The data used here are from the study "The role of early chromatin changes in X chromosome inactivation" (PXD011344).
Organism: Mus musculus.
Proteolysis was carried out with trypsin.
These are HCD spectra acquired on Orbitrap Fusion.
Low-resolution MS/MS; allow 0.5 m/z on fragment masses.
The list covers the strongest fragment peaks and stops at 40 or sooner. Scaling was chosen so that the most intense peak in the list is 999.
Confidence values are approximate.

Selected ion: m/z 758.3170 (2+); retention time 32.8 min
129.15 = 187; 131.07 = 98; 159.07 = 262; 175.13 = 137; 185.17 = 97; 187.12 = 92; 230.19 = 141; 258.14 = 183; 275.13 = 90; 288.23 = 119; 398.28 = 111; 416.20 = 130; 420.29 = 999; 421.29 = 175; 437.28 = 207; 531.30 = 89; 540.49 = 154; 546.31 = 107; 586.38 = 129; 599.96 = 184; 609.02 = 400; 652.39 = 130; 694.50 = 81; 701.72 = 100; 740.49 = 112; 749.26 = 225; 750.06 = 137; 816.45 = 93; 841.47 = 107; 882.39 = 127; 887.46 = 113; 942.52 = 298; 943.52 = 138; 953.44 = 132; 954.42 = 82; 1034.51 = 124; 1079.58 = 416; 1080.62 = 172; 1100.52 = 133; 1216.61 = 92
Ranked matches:
#1 SAAGEFADDPC(diox)SSVK (prob. 0.85)
Mass error: -0.0 ppm
Share of listed intensity explained: 41%
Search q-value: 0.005
Protein's organism: Mus musculus
Precursor neutral mass: 1514.619 Da
Order taken from the database: S1-A2, G4-E5, P10-C11, S12-K15
Fragment ions:
129.15 = 187 y1-H2O; 131.07 = 98 a2; 159.07 = 262 b2; 175.13 = 137 ?; 185.17 = 97 ?; 187.12 = 92 ?; 230.19 = 141 b3; 258.14 = 183 ?; 275.13 = 90 ?; 288.23 = 119 ?; 398.28 = 111 b5-H2O; 416.20 = 130 b5; 420.29 = 999 y4; 421.29 = 175 y4 13C; 437.28 = 207 ?; 531.30 = 89 ?; 540.49 = 154 ?; 546.31 = 107 b6-NH3; 586.38 = 129 ?; 599.96 = 184 ?; 609.02 = 400 ?; 652.39 = 130 y6; 694.50 = 81 ?; 701.72 = 100 ?; 740.49 = 112 ?; 749.26 = 225 ?; 750.06 = 137 ?; 816.45 = 93 ?; 841.47 = 107 ?; 882.39 = 127 y8; 887.46 = 113 ?; 942.52 = 298 ?; 943.52 = 138 ?; 953.44 = 132 y9; 954.42 = 82 y9 13C; 1034.51 = 124 ?; 1079.58 = 416 ?; 1080.62 = 172 ?; 1100.52 = 133 y10; 1216.61 = 92 ?